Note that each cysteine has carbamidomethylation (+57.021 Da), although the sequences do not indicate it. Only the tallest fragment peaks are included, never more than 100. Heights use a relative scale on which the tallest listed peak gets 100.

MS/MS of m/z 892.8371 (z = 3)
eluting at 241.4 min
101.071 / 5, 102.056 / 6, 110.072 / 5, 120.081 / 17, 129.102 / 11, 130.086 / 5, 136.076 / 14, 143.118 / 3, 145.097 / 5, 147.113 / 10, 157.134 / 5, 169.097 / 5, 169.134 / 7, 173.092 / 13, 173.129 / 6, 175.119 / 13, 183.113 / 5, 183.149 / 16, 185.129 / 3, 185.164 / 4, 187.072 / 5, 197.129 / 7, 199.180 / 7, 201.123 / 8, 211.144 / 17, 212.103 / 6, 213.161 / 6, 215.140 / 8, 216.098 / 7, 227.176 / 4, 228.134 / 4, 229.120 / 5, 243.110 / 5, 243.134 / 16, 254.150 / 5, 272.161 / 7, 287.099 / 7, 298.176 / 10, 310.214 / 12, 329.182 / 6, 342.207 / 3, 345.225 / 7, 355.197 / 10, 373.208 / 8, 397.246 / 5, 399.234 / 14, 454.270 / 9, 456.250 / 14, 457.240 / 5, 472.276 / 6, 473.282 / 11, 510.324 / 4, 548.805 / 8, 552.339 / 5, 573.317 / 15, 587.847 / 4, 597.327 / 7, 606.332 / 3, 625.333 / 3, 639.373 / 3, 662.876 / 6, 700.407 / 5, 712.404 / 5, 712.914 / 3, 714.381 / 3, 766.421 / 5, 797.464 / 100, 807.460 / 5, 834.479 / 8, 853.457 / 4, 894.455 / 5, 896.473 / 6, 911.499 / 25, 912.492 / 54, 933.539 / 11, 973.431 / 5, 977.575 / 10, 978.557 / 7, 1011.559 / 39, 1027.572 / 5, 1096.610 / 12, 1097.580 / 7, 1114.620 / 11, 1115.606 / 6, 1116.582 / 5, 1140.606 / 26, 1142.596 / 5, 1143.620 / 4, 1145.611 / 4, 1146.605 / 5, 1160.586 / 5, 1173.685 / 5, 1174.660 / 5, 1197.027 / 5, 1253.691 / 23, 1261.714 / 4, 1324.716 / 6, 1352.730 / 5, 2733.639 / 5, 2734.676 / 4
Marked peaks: 101.071 imm Q | 102.056 imm E | 145.097 a2 | 173.092 b2 | 173.129 internal-VT-CO | 175.119 y1 | 183.113 internal-VT-H2O | 183.149 internal-PL-CO | 185.164 internal-LV-CO | 199.180 internal-LL-CO | 201.123 internal-VT | 211.144 internal-PL | 212.103 internal-PN | 213.161 internal-LV | 215.140 internal-LE-CO | 216.098 internal-QS | 227.176 internal-LL | 228.134 internal-NI | 229.120 internal-EV | 243.110 internal-NQ | 243.134 internal-LE | 254.150 b3-H2O | 272.161 b3 | 298.176 internal-LSP | 310.214 internal-PLV | 329.182 internal-QSL | 345.225 y3 | 355.197 b4-H2O | 373.208 b4 | 397.246 internal-SPLV | 399.234 y7(2+) | 454.270 b5-H2O | 456.250 y4-NH3 | 472.276 b5 | 473.282 y4 | 552.339 internal-PLVLE | 700.407 y6 | 714.381 b7 | 797.464 y7 | 896.473 b9-H2O | 912.492 y8 | 1011.559 y9 | 1027.572 b10 | 1096.610 b11-H2O | 1097.580 b11-NH3 | 1114.620 b11 | 1140.606 y10 | 1253.691 y11
Proposed peptide: TAVTVNQSLLSPLVLEVDPNIQAVR (very high)
Modifications: none
Formula: C118H202N32O38
Calculated monoisotopic mass: 2675.4858 Da
Mass error: +1.4 ppm
Protein: Keratin, type II cytoskeletal 8 (KRT8, P05787)
Location: 64-88
Species: Homo sapiens
Precursor neutral mass: 2675.489 Da
Order not fixed by the main ion series: T1-A2, N6-Q7, S8-L10, P12-V14, N20-I21, A23-V24

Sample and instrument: Sample origin: Homo sapiens. Experimental condition: material: cell line; strain: OVISE. Peptide fragmentation: HCD.